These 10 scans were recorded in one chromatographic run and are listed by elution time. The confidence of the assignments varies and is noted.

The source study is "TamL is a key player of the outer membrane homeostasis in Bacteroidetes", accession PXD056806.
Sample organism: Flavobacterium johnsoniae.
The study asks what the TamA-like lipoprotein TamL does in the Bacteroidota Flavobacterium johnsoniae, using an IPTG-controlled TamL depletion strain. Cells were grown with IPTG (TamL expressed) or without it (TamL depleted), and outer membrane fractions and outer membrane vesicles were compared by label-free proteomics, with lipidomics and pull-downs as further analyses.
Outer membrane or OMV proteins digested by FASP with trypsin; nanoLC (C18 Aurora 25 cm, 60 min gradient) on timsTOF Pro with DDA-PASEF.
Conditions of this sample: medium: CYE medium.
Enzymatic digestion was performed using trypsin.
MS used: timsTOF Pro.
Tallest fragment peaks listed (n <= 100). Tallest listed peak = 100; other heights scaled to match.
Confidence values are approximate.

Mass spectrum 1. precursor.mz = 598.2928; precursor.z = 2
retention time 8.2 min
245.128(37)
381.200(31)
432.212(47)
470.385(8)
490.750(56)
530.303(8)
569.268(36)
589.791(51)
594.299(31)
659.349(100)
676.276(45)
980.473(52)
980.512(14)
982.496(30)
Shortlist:
1. NTPSHEIGNAR: 0.90
Intensity explained: 49% | Protein match: Phytoene/squalene synthetase (SAMN05444388_10340, A0A1M5KE82) | Location: 245-255 | Organism: Flavobacterium johnsoniae
Assignments:
530.303	y5
659.349	y6
980.473	y9
490.750	y9++
589.791	precursor-NH3++

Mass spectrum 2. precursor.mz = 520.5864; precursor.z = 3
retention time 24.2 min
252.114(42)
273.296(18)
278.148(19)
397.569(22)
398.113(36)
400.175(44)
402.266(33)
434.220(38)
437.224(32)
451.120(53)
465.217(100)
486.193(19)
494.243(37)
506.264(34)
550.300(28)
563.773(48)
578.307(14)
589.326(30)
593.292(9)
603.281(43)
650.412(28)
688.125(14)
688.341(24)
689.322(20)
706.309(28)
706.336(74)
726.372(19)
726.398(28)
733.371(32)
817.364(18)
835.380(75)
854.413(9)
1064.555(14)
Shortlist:
1. NHNVIFENSAEASK: 0.90
Intensity explained: 43% | Protein match: Glucosamine-6-phosphate deaminase (nagB, A0A1M5J3R6) | Location: 23-36 | Organism: Flavobacterium johnsoniae
Assignments:
434.220	y4
706.336	y7
835.380	y8
252.114	b2
465.217	b4
578.307	b5
854.413	b7
563.773	b10++
689.322	y7-NH3
817.364	y8-H2O
437.224	a4

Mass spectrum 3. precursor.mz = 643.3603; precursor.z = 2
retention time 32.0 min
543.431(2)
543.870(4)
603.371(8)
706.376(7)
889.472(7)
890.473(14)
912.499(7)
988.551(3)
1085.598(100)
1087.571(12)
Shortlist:
1. SLPVSAEEGLKR: 0.90
Intensity explained: 67% | Protein match: NAD-dependent epimerase/dehydratase (Fjoh_0337, A5FN52) | Location: 280-291 | Organism: Flavobacterium johnsoniae
Assignments:
889.472	y8
988.551	y9
1085.598	y10

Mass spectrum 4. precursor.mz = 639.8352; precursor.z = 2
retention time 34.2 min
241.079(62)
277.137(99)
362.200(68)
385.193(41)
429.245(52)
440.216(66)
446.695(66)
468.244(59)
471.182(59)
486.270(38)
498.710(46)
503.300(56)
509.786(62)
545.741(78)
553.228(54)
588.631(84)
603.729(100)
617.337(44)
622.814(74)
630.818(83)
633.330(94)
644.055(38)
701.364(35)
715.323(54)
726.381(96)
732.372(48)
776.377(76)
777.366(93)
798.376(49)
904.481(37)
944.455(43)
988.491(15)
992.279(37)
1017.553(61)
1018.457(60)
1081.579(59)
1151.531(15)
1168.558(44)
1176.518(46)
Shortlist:
1. FNLKNDTELGK: 0.99
Intensity explained: 18% | Protein match: Adenylate kinase (adk, A5FMV7) | Location: 38-48 | Organism: Flavobacterium johnsoniae
Assignments:
776.377	y7
904.481	y8
1017.553	y9
503.300	b4
617.337	b5
732.372	b6
486.270	b4-NH3
944.455	b8-H2O

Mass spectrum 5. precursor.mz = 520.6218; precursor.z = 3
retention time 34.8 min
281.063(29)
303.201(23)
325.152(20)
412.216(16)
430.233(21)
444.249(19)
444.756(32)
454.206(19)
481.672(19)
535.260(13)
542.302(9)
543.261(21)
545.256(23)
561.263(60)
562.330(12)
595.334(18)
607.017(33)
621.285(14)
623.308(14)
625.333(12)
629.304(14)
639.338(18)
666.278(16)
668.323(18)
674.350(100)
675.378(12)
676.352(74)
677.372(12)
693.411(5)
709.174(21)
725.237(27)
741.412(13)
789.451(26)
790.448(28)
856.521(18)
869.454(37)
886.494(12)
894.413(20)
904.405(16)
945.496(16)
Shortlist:
1. KSVDMLPLNADKTK: 0.90
Intensity explained: 43% | Protein match: Putative hemolysin (SAMN05444388_103410, A0A1M5LBY7) | Location: 202-215 | Organism: Flavobacterium johnsoniae
Assignments:
562.330	y5
676.352	y6
789.451	y7
886.494	y8
430.233	b4
561.263	b5
674.350	b6
869.454	y8-NH3
412.216	b4-H2O
543.261	b5-H2O
639.338	int(PLNADK)

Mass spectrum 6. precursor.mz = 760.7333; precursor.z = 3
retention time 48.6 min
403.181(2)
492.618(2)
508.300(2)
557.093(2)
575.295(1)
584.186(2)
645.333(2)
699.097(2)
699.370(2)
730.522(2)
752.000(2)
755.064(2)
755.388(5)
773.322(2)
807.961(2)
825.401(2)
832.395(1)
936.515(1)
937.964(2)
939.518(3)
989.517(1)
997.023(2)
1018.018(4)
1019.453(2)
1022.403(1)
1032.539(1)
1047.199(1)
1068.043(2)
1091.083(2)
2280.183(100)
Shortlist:
1. VSTDTYAEIREERVAVGSVAK: 0.60
Assignments:
508.300	y10++
939.518	y17++
997.023	y18++
403.181	b4
825.401	b14++
755.064	precursor-NH3+++
2280.183	precursor

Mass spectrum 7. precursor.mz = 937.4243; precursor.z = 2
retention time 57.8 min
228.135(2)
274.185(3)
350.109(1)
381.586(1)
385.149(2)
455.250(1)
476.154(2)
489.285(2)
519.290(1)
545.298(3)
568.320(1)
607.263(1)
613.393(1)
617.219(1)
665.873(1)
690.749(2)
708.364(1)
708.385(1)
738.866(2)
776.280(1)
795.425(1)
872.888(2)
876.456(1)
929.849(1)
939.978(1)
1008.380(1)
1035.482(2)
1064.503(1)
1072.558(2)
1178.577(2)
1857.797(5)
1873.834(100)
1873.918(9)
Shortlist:
1. WC(cam)EYYHNIYGVDVR: 0.90
Intensity explained: 7%
Assignments:
274.185	y2
545.298	y5
708.364	y6
1072.558	y9
476.154	b3

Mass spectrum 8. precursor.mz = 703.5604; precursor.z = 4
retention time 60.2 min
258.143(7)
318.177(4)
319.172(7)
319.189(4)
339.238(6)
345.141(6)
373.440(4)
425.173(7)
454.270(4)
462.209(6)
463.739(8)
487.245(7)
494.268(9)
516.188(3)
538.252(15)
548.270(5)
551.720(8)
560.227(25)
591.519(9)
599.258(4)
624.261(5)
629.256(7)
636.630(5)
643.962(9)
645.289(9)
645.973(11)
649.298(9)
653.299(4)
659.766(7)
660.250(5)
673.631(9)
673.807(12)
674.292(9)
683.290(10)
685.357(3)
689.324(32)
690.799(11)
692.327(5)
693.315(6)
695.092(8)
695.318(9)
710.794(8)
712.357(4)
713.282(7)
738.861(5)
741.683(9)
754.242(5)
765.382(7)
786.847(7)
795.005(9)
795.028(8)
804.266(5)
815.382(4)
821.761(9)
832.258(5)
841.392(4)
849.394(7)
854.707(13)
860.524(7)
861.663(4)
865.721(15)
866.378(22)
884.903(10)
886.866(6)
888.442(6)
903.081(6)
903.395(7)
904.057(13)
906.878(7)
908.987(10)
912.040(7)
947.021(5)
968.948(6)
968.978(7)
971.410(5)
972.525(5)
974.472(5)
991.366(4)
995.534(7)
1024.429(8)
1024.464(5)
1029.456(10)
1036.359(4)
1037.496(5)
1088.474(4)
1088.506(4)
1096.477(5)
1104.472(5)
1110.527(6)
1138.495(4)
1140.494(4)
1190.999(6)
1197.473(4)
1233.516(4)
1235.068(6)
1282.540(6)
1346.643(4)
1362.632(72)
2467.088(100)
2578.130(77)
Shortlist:
1. SEQSC(cam)FHC(cam)GLEIPKDEEINFDEK: 0.90
Intensity explained: 30% | Protein match: Cu+-exporting ATPase (SAMN05444388_105279, A0A1M5P983) | Location: 2-24 | Organism: Flavobacterium johnsoniae
Assignments:
538.252	y4
765.382	y6
1138.495	y9
738.861	y12++
888.442	y15++
645.973	y16+++
1110.527	y18++
2467.088	y20
865.721	y21+++
345.141	b3
1036.359	b8
258.143	y2-H2O
673.807	y11-NH3++
2578.130	y21-NH3
339.238	int(IPK)
454.270	int(IPKD)
712.357	int(PKDEEI)

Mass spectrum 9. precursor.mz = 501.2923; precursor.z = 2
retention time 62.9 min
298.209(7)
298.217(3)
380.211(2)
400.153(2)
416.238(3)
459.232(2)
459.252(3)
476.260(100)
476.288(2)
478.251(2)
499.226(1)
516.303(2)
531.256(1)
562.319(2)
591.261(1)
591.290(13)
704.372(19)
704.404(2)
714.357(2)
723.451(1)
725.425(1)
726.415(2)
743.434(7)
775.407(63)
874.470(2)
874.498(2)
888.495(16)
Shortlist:
1. ILAIDPGFR: 0.99
Intensity explained: 83% | Protein match: S1 motif domain-containing protein (SAMN05444388_101924, A0A1M5HMM2) | Location: 316-324 | Organism: Flavobacterium johnsoniae
Assignments:
476.260	y4
591.290	y5
704.372	y6
775.407	y7
888.495	y8
298.209	b3
459.232	y4-NH3

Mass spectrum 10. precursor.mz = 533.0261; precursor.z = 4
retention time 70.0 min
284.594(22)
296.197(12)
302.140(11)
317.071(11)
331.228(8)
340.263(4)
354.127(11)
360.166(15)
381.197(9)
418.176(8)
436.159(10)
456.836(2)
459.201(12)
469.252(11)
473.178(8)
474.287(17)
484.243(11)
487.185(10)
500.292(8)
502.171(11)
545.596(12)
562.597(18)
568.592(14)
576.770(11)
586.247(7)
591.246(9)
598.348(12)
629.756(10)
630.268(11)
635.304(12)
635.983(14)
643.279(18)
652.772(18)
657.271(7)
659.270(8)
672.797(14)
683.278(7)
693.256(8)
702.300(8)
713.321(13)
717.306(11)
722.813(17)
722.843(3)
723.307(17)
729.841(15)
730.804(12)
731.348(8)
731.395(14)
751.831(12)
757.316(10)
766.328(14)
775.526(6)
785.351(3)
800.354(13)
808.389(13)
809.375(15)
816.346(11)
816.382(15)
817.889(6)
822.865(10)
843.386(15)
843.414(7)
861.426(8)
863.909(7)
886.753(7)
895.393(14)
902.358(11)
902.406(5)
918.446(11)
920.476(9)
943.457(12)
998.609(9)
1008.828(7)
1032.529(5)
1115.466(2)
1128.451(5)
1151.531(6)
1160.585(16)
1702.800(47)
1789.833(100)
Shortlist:
1. LLLSANGYHEIGMDHFALK: 0.90
Intensity explained: 27% | Protein match: Coproporphyrinogen-III oxidase (SAMN05444388_105287, A0A1M5PB90) | Location: 276-294 | Organism: Flavobacterium johnsoniae
Assignments:
331.228	y3
861.426	y7
918.446	y8
1160.585	y10
816.382	y14++
1702.800	y15
1789.833	y16
340.263	b3
843.414	y7-H2O
843.386	y15-NH3++
943.457	y17-NH3++
817.889	b15-NH3++
469.252	int(HFAL)